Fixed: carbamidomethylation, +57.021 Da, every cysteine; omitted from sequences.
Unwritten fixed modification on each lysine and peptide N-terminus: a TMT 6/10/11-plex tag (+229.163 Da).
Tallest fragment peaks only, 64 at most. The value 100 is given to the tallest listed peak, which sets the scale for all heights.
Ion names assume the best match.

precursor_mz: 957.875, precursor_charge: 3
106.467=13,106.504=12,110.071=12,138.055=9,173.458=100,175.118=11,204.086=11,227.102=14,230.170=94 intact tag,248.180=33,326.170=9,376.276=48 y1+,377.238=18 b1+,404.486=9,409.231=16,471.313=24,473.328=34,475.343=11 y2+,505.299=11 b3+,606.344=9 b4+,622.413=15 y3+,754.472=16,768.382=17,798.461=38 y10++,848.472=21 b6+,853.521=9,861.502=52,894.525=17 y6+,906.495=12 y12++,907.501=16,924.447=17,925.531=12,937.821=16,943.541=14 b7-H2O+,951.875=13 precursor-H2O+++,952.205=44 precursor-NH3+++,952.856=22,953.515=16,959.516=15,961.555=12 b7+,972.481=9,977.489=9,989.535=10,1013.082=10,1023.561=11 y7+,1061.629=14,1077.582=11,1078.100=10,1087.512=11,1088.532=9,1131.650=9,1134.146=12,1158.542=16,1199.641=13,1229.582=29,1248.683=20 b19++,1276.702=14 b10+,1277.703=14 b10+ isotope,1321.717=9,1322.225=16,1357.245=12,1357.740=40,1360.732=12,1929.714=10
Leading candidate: FGATLEIVTDKSQEGSQFVK
ID confidence: 0.99
Bonds covered: 12 of 19
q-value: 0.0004
Stretches of unproven order: G2-A3, L5-E6, T9-D10, K11-Q13, G15-Q17

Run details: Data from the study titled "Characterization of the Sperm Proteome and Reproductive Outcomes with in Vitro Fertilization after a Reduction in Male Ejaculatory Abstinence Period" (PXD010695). The specimen is from Homo sapiens. The sample: material: sperm from semen; clinical group: normal. Peptides were generated by digestion with trypsin. Instrument used: Orbitrap Fusion. Fragmentation used: HCD.